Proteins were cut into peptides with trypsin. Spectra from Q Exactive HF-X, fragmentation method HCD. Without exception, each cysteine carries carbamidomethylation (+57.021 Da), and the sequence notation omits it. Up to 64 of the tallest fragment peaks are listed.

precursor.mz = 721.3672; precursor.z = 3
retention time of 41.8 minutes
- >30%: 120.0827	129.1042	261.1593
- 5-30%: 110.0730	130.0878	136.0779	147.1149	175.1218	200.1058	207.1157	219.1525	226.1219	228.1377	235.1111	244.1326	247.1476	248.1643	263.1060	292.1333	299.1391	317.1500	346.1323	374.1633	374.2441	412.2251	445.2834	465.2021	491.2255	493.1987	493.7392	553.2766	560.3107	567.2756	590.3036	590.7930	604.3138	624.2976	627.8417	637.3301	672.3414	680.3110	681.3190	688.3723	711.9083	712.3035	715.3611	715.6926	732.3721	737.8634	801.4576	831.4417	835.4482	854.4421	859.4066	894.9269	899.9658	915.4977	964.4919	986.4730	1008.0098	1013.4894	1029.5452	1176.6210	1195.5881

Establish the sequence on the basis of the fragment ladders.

With m/z 721.3672 and charge 3+, the precursor has a neutral mass of 2161.080 Da.

Reading the y ions from the C-terminus, with water plus a proton (19.018) as the start:
y1 147.1149: +128.0971 = K
y2 261.1593: +114.0444 = N
y3 374.2441: +113.0848 = L/I
y4 445.2834: +71.0393 = A
y5 560.3107: +115.0273 = D
y6 688.3723: +128.0616 = Q
y7 801.4576: +113.0853 = L/I
y8 915.4977: +114.0401 = N
y9 1029.5452: +114.0475 = N
y10 1176.6210: +147.0758 = F
What is left from the last y ion to MH+: 985.47 = a gap that this step does not resolve

Reading the b ions from the N-terminus, with a proton (1.007) as the start:
b2 235.1111: +234.1038 = a gap (could be A + Y, or F + S, or H + P, in either order)
b4 493.1987: +258.0876 = possibly E + E
b 986.4730: +493.2743 = a gap that this step does not resolve

Reading, N- to C-terminus: [234.1038][258.0876][493.2743]FNNLQDALNK (unresolved stretches are given as masses). Mass does not tell L from I, so L stands for either.

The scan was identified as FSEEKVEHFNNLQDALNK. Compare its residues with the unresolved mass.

FS accounts for the 234.1038 gap (calc. 234.100).
EE accounts for the 258.0876 gap (calc. 258.085).
KVEH accounts for the 493.2743 gap (calc. 493.265).
Whole peptide: calculated 2161.044 Da, measured 2161.080.

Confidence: very high
Interpreted peaks:
- 110.0730: imm H
- 120.0827: imm F
- 129.1042: y1-H2O
- 130.0878: y1-NH3
- 147.1149: y1
- 207.1157: a2
- 228.1377: int(NL)
- 235.1111: b2
- 244.1326: y2-NH3
- 261.1593: y2
- 346.1323: int(SEE)
- 374.2441: y3
- 445.2834: y4
- 465.2021: a4
- 493.1987: b4
- 493.7392: b8²⁺
- 560.3107: y5
- 567.2756: b9²⁺
- 624.2976: b10²⁺
- 672.3414: y17³⁺
- 681.3190: b11²⁺
- 688.3723: y6
- 715.3611: precursor-H2O³⁺
- 715.6926: precursor-NH3³⁺
- 737.8634: b12²⁺
- 801.4576: y7
- 835.4482: y14²⁺
- 859.4066: b14²⁺
- 894.9269: b15²⁺
- 899.9658: y15²⁺
- 915.4977: y8
- 964.4919: y16²⁺
- 986.4730: b8
- 1008.0098: y17²⁺
- 1029.5452: y9
- 1176.6210: y10